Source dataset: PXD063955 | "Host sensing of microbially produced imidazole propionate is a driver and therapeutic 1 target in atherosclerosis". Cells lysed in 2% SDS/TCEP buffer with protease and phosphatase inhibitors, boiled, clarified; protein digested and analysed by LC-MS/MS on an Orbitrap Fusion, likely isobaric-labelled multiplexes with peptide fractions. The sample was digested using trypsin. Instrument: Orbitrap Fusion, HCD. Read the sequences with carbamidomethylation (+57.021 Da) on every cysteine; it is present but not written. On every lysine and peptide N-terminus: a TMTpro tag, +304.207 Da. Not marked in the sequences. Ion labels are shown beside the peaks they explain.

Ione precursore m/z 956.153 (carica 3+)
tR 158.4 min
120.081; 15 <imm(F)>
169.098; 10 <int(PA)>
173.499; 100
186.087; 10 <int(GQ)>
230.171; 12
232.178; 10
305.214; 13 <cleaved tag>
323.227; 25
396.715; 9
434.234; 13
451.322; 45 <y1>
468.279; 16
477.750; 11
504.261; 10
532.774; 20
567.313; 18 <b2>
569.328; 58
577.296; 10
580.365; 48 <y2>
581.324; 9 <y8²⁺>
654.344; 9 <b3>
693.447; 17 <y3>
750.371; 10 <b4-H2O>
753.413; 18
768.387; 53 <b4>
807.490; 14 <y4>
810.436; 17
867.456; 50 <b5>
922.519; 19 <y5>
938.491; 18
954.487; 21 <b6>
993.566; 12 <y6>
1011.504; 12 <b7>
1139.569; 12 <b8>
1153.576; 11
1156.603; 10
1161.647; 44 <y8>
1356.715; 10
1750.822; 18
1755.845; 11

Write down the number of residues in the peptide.
Residue count: 22.

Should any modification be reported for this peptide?
No, none.

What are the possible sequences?
FDSNVSGQSSFGTSPAADNIEK
Estimated probability: 99%
Runners-up: none

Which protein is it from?
OCIA domain-containing protein 1 (Ociad1, Q9CRD0), residues 134 to 155.

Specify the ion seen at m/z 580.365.
At m/z 580.365: y2, corresponding to the last 2 residues (EK), charge 1+.

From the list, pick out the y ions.
y1, y2, y3, y4, y5, y6 and y8.

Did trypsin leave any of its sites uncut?
Zero missed sites.